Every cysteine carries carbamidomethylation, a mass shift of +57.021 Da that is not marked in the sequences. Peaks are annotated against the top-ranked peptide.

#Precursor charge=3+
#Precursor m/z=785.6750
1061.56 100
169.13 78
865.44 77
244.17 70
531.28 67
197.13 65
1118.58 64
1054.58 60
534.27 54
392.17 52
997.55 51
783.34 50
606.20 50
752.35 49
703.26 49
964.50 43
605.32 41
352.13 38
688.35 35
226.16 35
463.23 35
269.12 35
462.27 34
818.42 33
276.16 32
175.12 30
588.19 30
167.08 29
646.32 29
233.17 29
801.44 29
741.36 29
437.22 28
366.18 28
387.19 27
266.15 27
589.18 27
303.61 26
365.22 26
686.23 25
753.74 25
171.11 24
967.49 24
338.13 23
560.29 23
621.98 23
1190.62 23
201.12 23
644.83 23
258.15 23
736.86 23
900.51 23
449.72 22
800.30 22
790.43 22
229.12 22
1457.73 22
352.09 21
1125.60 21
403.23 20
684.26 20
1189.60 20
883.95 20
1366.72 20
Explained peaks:
m/z 276.16: y2
m/z 605.32: y5
m/z 752.35: y6
m/z 865.44: y7
m/z 964.50: y8
m/z 1061.56: y9
m/z 531.28: y9^2+
m/z 1118.58: y10
m/z 1457.73: y14
m/z 258.15: y2-H2O
m/z 387.19: y3-H2O
m/z 688.35: y6-CH4SO
m/z 801.44: y7-CH4SO
m/z 900.51: y8-CH4SO
m/z 997.55: y9-CH4SO
m/z 1054.58: y10-CH4SO
m/z 1125.60: y11-CH4SO
m/z 606.20: b5-H3PO4
m/z 703.26: b6-H3PO4
m/z 800.30: b7-H3PO4
m/z 269.12: internal PGN
m/z 366.18: internal PPGN
m/z 437.22: internal PPGNA
m/z 463.23: internal PPPGN
m/z 534.27: internal PPPGNA
Top candidate: QM(+15.99)NM(+15.99)S(+79.97)PPPGNAGPVIM(+15.99)SIEEK
Certainty: very strong, 99%
PTMs: oxidation on M2, oxidation on M4, phosphorylation on S5 and oxidation on M16
Monoisotopic mass: 2353.9994 Da
Matched intensity: 47%
Bonds covered: 8 of 20
Residues whose order the peaks leave open: Q1-P7, P8-A11, S17-E19, E20-K21

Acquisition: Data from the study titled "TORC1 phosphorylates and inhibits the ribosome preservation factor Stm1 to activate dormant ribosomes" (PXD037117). The study covers Saccharomyces cerevisiae and Homo sapiens. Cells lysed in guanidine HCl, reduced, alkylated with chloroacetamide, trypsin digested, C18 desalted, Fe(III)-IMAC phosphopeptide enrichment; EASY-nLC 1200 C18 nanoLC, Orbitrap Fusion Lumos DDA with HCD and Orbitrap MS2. Conditions of this sample: extract: phosphopeptides (Fe(III)-IMAC enrichment). MS instrument: Orbitrap Fusion Lumos.